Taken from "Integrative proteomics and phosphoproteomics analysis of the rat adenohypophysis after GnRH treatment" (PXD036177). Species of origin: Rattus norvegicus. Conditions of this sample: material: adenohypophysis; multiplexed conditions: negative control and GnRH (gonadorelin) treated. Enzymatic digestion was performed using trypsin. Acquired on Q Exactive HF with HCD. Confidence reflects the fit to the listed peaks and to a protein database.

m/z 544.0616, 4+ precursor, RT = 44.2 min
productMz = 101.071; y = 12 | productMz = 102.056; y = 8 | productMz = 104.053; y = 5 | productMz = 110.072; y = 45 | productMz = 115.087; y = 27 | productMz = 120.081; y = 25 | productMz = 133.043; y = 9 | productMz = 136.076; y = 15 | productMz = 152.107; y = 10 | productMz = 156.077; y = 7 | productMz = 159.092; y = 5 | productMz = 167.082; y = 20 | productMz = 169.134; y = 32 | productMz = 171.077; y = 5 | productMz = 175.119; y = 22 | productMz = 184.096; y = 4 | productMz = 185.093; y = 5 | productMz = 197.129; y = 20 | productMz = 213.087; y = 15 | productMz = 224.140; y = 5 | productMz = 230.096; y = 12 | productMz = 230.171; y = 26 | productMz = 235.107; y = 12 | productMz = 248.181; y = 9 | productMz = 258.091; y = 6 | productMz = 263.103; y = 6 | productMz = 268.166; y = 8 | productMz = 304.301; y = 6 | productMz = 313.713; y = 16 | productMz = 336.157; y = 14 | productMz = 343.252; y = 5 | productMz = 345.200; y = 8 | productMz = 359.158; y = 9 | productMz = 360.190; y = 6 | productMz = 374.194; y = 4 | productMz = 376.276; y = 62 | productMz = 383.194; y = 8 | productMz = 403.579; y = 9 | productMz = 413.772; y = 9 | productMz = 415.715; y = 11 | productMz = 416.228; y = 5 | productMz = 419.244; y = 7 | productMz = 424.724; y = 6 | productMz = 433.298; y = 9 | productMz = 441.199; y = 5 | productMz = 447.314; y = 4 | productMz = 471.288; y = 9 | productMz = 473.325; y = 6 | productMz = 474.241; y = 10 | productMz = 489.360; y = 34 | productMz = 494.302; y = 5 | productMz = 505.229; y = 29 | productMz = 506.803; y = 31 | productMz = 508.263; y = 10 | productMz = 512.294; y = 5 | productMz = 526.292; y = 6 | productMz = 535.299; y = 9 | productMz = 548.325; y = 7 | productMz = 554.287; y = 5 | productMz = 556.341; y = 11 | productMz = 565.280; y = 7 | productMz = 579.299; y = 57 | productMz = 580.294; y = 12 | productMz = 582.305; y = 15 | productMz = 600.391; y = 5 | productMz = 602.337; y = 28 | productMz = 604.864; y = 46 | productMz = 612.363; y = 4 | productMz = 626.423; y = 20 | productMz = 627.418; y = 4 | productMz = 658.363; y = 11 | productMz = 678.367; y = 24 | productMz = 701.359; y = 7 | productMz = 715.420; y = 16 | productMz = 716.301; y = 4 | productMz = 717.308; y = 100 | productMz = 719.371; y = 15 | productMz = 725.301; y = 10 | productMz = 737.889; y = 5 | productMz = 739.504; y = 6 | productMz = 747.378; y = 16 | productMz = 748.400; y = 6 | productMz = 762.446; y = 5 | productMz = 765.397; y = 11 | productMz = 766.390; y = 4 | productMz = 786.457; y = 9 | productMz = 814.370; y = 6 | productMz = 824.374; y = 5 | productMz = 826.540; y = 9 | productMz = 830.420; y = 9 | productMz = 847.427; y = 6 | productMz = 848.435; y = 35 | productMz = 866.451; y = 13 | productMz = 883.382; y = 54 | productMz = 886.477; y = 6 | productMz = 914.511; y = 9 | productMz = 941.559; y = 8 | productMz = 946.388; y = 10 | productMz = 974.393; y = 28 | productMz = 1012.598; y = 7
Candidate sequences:
1. (tmt)-DYAVSTVPVADSLHLK(tmt) (prob. 0.99)
Calculated monoisotopic mass: 2172.2196 Da
From protein: N(G),N(G)-dimethylarginine dimethylaminohydrolase 1 (Ddah1, O08557)
Protein positions: 160-175
Organism: Rattus norvegicus
Precursor neutral mass: 2172.217 Da
Explained peaks:
Imm-H 110.072
Imm-Y 136.076
intact tag 230.171
int(PVA) 268.166
y3^2 313.713
b1 345.200
y1 376.276
int(PVAD) 383.194
y9^3 403.579
y5^2 413.772
y6^2 471.288
y2 489.360
y7^2 506.803
b2 508.263
y8^2 556.341
b3 579.299
y9^2 604.864
y3 626.423
b4 678.367
y4 739.504
b5-H2O 747.378
b5 765.397
y5 826.540
b6-H2O 848.435
b6 866.451
y6 941.559
y7 1012.598
Another precursor seems to contribute: (tmt)-GISDLAQHYLMR [z=3] - y1 175.119, y3 419.244, y4 582.305, b4 602.337, b5 715.420, y5 719.371, b6 786.457, y6 847.427, b7 914.511